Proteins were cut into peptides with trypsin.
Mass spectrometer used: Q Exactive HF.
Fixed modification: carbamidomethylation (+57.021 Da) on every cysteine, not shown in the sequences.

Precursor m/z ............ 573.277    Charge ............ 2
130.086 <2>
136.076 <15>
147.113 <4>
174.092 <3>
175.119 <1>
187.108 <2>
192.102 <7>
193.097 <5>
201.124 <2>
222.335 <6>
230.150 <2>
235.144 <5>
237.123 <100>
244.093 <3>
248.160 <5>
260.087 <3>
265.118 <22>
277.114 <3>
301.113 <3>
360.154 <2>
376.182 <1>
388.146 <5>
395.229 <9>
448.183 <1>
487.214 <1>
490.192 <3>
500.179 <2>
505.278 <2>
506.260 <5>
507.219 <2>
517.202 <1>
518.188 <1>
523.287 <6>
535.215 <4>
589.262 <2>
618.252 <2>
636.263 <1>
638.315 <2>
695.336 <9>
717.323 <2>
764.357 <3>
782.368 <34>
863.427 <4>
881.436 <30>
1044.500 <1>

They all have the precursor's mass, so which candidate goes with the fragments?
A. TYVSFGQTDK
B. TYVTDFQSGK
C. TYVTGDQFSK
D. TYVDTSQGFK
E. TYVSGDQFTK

E: TYVSGDQFTK.

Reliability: firm
Interpreted peaks: 130.086 y1-NH3, 136.076 imm Y, 147.113 y1, 187.108 int. VS, 230.150 y2-H2O, 237.123 a2, 244.093 int. DQ, 248.160 y2, 260.087 int. SGD, 265.118 b2, 301.113 int. GDQ, 388.146 int. SGDQ, 395.229 y3, 448.183 int. GDQF, 505.278 y4-H2O, 506.260 y4-NH3, 523.287 y4, 638.315 y5, 695.336 y6, 764.357 y7-H2O, 782.368 y7, 863.427 y8-H2O, 881.436 y8, 1044.500 y9